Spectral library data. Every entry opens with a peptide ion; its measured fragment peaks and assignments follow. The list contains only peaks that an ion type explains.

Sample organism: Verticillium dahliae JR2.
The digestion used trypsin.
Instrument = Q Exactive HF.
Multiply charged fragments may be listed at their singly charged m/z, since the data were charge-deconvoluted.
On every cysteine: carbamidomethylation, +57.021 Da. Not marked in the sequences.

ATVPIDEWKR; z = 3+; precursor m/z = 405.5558
86.097/43 [immonium L/I]
145.097/35 [a2+]
155.082/21 [b2-H2O+]
173.092/34 [b2+]
173.129/87 [int(TV-CO)]
175.119/52 [y1+]
183.114/7 [int(TV-H2O)]
183.149/100 [int(PI-CO)]
197.128/6 [int(VP)]
201.124/11 [int(TV)]
211.144/31 [int(PI)]
254.150/20 [b3-H2O+]
303.214/5 [y2+]
326.173/9 [int(PID)]
618.338/29 [y4+]
733.365/68 [y5+]
846.449/41 [y6+]
943.497/30 [y7+]
Confidence: confident, 99%

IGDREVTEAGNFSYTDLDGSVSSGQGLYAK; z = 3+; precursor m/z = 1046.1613
217.080/4 [int(TD)]
218.150/14 [y2+]
223.107/7 [int(SY-CO)]
243.109/4 [int(AGN)]
251.104/9 [int(SY)]
265.117/5 [int(YT)]
352.150/4 [int(SYT)]
380.146/6 [int(YTD)]
381.213/35 [y3+]
445.192/7 [int(TDLD)]
467.176/5 [int(SYTD)]
494.301/6 [y4+]
551.319/27 [y5+]
571.776/7 [b11++]
670.352/28 [b6+]
679.819/8 [b13-H2O++]
680.308/5 [b13-NH3++]
736.399/26 [y7+]
771.400/14 [b7+]
823.433/34 [y8+]
900.441/44 [b8+]
910.463/100 [y9+]
971.480/48 [b9+]
1009.532/35 [y10+]
1028.499/15 [b10+]
1096.559/19 [y11+]
1142.540/46 [b11+]
1153.583/67 [y12+]
1250.607/4 [y13-H2O+]
1261.615/14 [a12+]
1268.609/62 [y13+]
1289.611/42 [b12+]
1358.628/17 [b13-H2O+]
1376.642/21 [b13+]
1381.694/17 [y14+]
1496.725/10 [y15+]
1511.713/7 [a14+]
1521.689/4 [b14-H2O+]
1539.708/15 [b14+]
1597.766/23 [y16+]
1737.767/9 [b16-H2O+]
1755.780/6 [b16+]
Confidence: confident, 99%

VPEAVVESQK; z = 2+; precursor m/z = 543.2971
84.045/4 [immonium E-H2O]
84.081/14 [immonium K-NH3]
101.072/3 [immonium Q]
102.055/3 [immonium E]
129.103/31 [y1-H2O+]
130.086/12 [y1-NH3+]
147.113/27 [y1+]
169.134/45 [a2+]
197.129/36 [b2+]
199.108/69 [int(PE-CO)]
201.087/4 [int(EA)]
216.096/4 [int(SQ)]
227.103/88 [int(PE)]
229.118/9 [int(VE)]
257.160/4 [y2-H2O+]
258.145/5 [y2-NH3+]
275.171/10 [y2+]
298.140/51 [int(PEA)]
300.155/3 [int(EAV)]
326.171/15 [b3+]
362.203/35 [y3+]
369.212/16 [a4+]
397.208/35 [b4+]
473.233/3 [y4-H2O+]
484.757/3 [y9-H2O++]
491.248/19 [y4+]
496.275/15 [b5+]
590.314/44 [y5+]
625.321/4 [int(PEAVVE)]
689.381/33 [y6+]
760.420/100 [y7+]
889.465/61 [y8+]
986.517/53 [y9+]
Confidence: confident, 99%